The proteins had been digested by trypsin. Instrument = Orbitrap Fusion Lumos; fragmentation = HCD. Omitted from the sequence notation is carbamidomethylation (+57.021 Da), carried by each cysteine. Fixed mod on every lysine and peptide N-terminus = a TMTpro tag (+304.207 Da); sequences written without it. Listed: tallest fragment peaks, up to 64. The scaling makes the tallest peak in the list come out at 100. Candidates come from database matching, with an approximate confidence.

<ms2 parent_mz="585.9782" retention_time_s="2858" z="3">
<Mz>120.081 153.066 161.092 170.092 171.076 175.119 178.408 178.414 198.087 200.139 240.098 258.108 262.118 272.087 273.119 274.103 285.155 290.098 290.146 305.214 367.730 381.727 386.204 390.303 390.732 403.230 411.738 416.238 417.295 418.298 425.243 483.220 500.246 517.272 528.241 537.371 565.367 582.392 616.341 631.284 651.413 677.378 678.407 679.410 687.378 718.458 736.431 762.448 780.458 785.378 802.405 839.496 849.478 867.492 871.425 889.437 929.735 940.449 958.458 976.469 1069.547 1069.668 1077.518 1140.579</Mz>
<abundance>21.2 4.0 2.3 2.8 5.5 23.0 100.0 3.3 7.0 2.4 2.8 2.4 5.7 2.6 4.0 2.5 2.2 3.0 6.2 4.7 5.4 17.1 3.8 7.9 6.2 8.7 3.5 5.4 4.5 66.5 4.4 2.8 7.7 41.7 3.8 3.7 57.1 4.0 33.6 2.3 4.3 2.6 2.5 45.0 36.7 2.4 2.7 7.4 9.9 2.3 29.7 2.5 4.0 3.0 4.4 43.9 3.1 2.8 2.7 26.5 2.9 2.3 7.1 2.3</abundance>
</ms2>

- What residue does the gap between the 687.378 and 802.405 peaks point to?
  The step is 115.027; aspartate (D) has residue mass 115.027 and matches it.

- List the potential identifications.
  LFNTSSDAVNLDR
Confidence: 99%
Not ruled out: none

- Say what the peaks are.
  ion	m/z
y1	175.119
y2	290.146
y3	403.230
y4	517.272
y5	616.341
y6	687.378
y7	802.405
y8	889.437
y9	976.469
y10	1077.518
b1	418.298
b2	565.367
b3	679.410
b4	780.458
b5	867.492
b7	1069.547
b8	1140.579
y2-17	273.119
y3-17	386.204
y4-17	500.246
y7-17	785.378
y8-18	871.425
y9-18	958.458
b4-18	762.448
b5-18	849.478
a1	390.303
a2	537.371
a3	651.413
a5	839.496
int. FN	262.118
int. SSD-18	272.087
int. SDA	274.103
int. AVN	285.155
int. SSD	290.098
imm. F	120.081
intact tag	305.214

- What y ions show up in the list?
  y1, y2, y3, y4, y5, y6, y7, y8, y9 and y10.

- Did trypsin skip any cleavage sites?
  Zero missed sites.

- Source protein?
  Ubiquitin carboxyl-terminal hydrolase 46 (USP46, P62068), residues 282 to 294.